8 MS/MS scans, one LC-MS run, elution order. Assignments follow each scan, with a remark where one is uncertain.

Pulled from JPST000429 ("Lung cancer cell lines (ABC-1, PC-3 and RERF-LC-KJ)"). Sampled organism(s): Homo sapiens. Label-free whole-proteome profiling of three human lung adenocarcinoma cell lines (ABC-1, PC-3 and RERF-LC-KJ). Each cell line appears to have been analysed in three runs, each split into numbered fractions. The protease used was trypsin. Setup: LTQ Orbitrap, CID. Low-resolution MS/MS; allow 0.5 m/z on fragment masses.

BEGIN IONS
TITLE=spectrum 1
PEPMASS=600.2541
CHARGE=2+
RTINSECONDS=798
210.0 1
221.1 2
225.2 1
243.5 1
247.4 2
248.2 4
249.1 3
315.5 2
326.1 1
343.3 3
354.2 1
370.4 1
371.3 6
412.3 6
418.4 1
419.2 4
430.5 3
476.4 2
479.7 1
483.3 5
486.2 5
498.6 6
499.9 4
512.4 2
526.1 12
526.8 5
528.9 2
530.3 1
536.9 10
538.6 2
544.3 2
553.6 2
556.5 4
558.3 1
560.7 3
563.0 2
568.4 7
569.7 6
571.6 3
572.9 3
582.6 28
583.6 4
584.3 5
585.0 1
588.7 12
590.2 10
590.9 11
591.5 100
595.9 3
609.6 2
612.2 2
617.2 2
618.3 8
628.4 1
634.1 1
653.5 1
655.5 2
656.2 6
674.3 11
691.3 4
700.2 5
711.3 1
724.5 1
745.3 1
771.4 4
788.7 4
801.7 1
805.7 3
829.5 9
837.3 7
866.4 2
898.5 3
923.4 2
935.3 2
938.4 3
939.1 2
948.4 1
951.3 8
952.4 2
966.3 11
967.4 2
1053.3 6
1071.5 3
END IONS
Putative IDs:
1. [-17.0265]-QHYNC[+71.0371]EHSK, probability 90%
Peak assignments: y3 (371.3) | y5 (674.3) | y7 (951.3) | b3 (412.3) | b4 (526.1) | b5 (700.2) | b6 (829.5) | b7 (966.3) | b8 (1053.3) | y5-H2O (656.2) | y8-NH3 (1071.5) | a2 (221.1) | parent-H2O(2+) (591.5) | y7 13C (952.4) | b7 13C (967.4)

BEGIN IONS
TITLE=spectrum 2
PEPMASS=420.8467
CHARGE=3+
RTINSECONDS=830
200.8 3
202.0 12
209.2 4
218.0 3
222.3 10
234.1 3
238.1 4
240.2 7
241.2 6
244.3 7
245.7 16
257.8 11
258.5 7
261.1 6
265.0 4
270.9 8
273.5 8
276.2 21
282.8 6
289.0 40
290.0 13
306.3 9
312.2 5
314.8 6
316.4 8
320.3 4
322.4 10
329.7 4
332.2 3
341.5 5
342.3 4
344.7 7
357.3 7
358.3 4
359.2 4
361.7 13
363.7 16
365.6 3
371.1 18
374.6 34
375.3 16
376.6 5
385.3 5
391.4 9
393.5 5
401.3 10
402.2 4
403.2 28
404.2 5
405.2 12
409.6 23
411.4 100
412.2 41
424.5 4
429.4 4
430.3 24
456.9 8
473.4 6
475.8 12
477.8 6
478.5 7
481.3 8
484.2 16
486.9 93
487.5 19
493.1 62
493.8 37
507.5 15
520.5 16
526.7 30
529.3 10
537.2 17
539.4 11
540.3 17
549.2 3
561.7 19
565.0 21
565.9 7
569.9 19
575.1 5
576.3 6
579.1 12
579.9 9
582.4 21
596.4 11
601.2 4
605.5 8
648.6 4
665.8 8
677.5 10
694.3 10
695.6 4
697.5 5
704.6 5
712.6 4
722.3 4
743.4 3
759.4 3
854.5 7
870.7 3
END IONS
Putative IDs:
1. NC[+71.0371]IHTDDDEK, probability 90%
Peak assignments: y2 (276.2) | y6 (722.3) | y6(2+) (361.7) | y7(2+) (430.3) | y8(2+) (486.9) | b2 (289.0) | b4 (539.4) | b8(2+) (493.1)

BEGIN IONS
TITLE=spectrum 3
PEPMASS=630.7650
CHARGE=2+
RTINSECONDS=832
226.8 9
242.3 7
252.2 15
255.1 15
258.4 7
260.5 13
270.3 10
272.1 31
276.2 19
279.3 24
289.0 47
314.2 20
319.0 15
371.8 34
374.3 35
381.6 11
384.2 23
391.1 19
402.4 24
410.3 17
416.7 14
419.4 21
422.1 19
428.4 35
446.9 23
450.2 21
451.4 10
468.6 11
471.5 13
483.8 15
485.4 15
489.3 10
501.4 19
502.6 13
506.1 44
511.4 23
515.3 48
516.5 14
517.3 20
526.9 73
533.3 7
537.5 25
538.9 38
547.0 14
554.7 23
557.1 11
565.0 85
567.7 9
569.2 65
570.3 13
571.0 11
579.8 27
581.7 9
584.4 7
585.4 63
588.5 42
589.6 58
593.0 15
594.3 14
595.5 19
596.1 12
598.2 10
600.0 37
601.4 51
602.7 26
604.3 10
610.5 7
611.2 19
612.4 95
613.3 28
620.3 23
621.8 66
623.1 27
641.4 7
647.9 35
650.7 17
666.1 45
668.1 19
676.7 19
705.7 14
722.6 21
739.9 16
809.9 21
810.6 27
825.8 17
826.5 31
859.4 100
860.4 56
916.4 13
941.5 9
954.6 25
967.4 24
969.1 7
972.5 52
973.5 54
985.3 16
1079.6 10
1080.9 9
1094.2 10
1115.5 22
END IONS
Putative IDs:
1. NC[+71.0371]IHTDDDEK, probability 90%
Peak assignments: y2 (276.2) | y3 (391.1) | y4 (506.1) | y7 (859.4) | y8 (972.5) | b2 (289.0) | b8 (985.3) | b2-NH3 (272.1) | b3-H2O (384.2) | b5-NH3 (623.1) | a3 (374.3) | parent-H2O(2+) (621.8) | y7 13C (860.4)

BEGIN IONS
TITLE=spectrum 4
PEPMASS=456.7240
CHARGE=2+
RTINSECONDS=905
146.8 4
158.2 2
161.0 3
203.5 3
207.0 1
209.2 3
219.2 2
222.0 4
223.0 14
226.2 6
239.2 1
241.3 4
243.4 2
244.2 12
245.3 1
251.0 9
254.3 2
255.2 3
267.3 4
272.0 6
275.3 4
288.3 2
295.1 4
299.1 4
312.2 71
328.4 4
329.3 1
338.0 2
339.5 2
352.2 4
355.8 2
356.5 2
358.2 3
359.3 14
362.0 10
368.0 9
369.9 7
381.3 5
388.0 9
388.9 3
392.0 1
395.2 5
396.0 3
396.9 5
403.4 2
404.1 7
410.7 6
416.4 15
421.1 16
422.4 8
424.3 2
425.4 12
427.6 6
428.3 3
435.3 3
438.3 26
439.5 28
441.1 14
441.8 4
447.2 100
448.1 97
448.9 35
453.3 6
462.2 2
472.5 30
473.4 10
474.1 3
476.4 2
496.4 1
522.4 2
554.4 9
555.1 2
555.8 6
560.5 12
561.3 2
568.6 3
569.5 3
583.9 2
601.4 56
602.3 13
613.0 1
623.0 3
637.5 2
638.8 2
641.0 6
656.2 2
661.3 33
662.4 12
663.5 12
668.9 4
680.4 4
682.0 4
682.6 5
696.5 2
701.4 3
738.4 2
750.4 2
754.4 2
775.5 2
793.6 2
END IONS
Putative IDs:
1. C[+71.0371]HELSPR, probability 90%
Peak assignments: y3 (359.3) | y5 (601.4) | b2 (312.2) | b3 (441.1) | b4 (554.4) | y1-NH3 (158.2) | y5 13C (602.3)

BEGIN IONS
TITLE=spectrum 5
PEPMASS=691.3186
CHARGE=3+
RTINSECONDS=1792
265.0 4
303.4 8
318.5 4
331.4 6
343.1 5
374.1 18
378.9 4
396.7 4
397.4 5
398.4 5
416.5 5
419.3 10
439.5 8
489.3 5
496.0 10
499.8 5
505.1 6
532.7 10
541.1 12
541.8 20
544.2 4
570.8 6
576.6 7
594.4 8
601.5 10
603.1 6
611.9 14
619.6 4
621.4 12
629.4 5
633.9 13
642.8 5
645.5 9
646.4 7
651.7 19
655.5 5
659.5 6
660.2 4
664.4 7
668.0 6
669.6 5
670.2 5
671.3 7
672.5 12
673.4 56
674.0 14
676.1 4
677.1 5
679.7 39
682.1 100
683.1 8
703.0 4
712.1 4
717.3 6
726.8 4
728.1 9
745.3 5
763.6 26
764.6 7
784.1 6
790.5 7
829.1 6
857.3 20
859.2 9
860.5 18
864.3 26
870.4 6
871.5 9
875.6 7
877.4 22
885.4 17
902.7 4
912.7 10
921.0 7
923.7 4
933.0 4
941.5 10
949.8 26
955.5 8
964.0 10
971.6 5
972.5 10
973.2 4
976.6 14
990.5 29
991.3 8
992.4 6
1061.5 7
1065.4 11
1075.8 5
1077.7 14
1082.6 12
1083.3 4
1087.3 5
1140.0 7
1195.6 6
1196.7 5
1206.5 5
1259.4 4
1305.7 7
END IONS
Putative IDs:
1. C[+71.0371]GQEEHDVLLSNEEDRK, probability 90%
Peak assignments: y6 (790.5) | y7 (877.4) | y8 (990.5) | y8(2+) (496.0) | y12(2+) (728.1) | y14(2+) (857.3) | y15(2+) (921.0) | y16(2+) (949.8) | b4 (489.3) | b7 (870.4) | b9 (1082.6) | b9(2+) (541.8) | b10 (1195.6) | b13(2+) (763.6) | b15(2+) (885.4) | y7-NH3 (860.5) | y8-H2O (972.5) | b9-H2O(2+) (532.7) | b10 13C (1196.7)

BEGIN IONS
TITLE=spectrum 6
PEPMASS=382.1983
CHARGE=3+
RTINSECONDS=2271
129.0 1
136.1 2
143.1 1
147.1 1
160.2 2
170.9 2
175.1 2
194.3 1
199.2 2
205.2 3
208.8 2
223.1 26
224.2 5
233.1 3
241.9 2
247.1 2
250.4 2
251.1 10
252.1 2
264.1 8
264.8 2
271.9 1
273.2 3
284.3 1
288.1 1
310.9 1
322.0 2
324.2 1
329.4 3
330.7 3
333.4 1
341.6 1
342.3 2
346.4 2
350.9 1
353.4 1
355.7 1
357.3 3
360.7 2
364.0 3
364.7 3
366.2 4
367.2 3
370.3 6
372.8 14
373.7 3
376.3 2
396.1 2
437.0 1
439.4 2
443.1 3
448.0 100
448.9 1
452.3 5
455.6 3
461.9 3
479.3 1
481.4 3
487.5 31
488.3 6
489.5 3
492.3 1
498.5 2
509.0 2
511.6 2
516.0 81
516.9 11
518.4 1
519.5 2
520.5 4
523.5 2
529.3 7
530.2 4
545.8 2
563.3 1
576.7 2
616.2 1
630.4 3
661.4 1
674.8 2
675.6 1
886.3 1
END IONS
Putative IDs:
1. IGAC[+71.0371]ELNEPK, probability 50%
Peak assignments: y7(2+) (452.3) | y9(2+) (516.0) | b5(2+) (273.2) | y4 or y8(2+) (487.5)

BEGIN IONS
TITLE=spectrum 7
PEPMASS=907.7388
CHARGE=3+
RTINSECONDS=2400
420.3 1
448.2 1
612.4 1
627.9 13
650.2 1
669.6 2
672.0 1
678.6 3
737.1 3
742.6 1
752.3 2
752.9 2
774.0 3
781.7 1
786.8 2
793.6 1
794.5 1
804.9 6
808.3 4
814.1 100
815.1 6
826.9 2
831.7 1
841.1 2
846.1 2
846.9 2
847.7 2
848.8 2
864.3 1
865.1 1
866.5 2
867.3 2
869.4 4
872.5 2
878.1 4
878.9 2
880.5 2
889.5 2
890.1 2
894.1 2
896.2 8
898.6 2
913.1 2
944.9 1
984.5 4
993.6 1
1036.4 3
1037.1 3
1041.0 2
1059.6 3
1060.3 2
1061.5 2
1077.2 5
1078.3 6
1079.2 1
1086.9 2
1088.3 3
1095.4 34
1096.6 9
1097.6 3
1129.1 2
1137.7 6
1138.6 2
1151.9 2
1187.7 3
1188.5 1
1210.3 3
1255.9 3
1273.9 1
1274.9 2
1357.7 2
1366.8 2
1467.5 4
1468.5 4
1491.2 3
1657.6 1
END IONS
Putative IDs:
1. SSSSVTTSETQPC[+71.0371]TPSSSDYSDLQR, probability 90%
Peak assignments: y7 (896.2) | y11(2+) (627.9) | y14(2+) (814.1) | y18(2+) (1036.4) | y20(2+) (1137.7) | b8 (737.1) | b11 (1095.4) | b14 (1467.5) | b11 13C (1096.6) | b14 13C (1468.5)

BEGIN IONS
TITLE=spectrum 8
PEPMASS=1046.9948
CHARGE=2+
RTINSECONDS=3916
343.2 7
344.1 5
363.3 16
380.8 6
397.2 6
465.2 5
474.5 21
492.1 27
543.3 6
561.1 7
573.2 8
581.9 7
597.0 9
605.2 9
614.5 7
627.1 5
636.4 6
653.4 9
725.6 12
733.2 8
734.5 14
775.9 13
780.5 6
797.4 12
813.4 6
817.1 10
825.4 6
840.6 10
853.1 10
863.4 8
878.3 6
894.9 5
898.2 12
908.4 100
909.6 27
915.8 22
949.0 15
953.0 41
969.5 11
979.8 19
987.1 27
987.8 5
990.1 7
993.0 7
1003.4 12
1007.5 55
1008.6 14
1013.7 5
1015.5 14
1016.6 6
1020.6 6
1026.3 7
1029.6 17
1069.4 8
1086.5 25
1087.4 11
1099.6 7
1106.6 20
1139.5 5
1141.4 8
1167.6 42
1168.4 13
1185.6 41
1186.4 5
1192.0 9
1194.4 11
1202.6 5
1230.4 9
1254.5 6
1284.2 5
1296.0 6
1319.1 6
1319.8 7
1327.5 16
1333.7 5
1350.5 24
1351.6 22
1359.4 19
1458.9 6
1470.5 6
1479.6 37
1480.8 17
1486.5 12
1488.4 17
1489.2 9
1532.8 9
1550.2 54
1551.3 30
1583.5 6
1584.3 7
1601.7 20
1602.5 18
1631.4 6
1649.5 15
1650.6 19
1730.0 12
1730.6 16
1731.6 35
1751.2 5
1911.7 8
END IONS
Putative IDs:
1. AVGDTVAEDEVVC[+71.0371]EIETDK, probability 90%
Peak assignments: y3 (363.3) | y4 (492.1) | y5 (605.2) | y6 (734.5) | y7 (908.4) | y8 (1007.5) | y9 (1106.6) | y11 (1350.5) | y12 (1479.6) | y13(2+) (775.9) | y14 (1649.5) | y14(2+) (825.4) | b4 (343.2) | b6 (543.3) | b7 (614.5) | b11 (1086.5) | b12 (1185.6) | b13 (1359.4) | b14 (1488.4) | b15 (1601.7) | b16 (1730.6) | y17-H2O(2+) (953.0) | b12-H2O (1167.6) | b14-H2O (1470.5) | b15-H2O (1583.5) | y8 13C (1008.6) | b11 13C (1087.4) | b12 13C (1186.4) | y11 13C (1351.6) | y12 13C (1480.8) | b15-H2O 13C (1584.3) | b15 13C (1602.5)